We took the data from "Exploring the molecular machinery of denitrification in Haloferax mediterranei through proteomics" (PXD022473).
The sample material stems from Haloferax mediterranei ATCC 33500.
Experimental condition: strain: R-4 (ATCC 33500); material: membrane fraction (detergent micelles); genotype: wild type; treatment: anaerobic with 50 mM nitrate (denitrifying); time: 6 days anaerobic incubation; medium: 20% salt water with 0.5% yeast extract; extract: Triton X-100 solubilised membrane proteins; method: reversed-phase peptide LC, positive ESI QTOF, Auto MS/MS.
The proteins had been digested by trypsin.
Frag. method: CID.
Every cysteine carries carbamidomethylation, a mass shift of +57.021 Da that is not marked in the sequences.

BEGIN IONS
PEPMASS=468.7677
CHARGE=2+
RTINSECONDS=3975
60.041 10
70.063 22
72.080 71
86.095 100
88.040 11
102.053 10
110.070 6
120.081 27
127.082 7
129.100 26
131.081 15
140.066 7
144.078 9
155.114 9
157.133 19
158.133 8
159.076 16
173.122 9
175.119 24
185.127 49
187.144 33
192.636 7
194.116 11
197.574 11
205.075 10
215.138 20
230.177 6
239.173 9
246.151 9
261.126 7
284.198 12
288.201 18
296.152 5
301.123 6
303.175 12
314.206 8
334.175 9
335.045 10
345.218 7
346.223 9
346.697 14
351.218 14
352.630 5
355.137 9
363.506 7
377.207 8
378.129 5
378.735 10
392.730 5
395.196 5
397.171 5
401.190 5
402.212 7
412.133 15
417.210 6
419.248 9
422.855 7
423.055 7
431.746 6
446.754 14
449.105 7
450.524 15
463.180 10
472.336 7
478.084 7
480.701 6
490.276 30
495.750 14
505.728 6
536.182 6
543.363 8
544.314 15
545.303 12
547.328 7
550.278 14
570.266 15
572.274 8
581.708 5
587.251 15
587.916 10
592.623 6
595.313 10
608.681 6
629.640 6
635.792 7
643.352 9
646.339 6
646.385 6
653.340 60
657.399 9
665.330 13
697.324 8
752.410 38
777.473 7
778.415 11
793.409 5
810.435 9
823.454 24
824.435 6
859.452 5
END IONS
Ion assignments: 72.080 is immonium V; 86.095 is immonium L/I; 157.133 is a2; 175.119 is y1; 185.127 is b2; 284.198 is b3; 288.201 is y2; 334.175 is internal AVY; 402.212 is y3-NH3; 419.248 is y3; 490.276 is y4; 653.340 is y5; 752.410 is y6; 823.454 is y7
Matches: {"LAVYAMLR": "90%"}
Modifications: none
Chemical formula: C43H73N11O10S
Theoretical neutral mass: 935.5263 Da
Mass error: -5.8 ppm
Explained intensity: 36%
Bonds covered: 7 of 7
Source protein: tRNA-splicing endonuclease (endA, I3R8Q0)
Protein positions: 248-255
Species: Haloferax mediterranei
Precursor neutral mass: 935.521 Da
Stretches of unproven order: none